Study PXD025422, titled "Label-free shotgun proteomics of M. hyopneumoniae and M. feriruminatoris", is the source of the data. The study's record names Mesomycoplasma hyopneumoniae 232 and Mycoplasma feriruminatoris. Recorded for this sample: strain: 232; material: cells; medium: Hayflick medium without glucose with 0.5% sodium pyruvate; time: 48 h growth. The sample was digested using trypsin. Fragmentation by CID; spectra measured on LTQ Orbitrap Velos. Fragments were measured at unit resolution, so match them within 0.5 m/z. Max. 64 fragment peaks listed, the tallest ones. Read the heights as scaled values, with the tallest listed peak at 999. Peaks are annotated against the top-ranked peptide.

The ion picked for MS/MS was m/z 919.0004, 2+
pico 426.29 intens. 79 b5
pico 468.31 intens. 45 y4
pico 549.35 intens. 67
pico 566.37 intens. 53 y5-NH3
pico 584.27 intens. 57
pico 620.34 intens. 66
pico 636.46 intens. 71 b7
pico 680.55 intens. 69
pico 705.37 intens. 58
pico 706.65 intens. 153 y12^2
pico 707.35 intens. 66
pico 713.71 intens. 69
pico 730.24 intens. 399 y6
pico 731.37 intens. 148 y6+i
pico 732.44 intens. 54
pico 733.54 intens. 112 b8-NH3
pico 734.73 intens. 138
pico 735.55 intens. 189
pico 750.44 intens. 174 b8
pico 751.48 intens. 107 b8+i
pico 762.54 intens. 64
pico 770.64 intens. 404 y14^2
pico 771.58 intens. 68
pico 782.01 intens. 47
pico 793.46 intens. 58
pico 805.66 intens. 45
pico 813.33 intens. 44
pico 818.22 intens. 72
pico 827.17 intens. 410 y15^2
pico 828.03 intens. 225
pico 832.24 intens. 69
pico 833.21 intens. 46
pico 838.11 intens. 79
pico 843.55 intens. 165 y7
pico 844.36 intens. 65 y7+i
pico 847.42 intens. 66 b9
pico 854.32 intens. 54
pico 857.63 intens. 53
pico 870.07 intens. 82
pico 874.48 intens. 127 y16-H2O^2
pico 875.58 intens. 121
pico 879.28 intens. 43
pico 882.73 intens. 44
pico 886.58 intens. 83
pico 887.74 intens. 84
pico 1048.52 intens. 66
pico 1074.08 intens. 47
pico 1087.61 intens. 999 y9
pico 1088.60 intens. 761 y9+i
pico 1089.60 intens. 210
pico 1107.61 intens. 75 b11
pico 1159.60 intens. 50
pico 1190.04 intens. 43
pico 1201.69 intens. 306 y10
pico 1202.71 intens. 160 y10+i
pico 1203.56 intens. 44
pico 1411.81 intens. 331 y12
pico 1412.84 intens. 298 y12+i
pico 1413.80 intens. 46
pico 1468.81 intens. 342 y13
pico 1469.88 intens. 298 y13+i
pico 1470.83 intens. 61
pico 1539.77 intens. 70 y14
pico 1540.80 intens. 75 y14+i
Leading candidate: AILAGPLNPFIFDSSFK
Probability: 0.99
Elemental formula: C89H133N19O23
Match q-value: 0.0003
From protein: AB hydrolase-1 domain-containing protein (mhp126, Q601S5)
Position in protein: 114-130
Organism: Mesomycoplasma hyopneumoniae
Precursor neutral mass: 1835.986 Da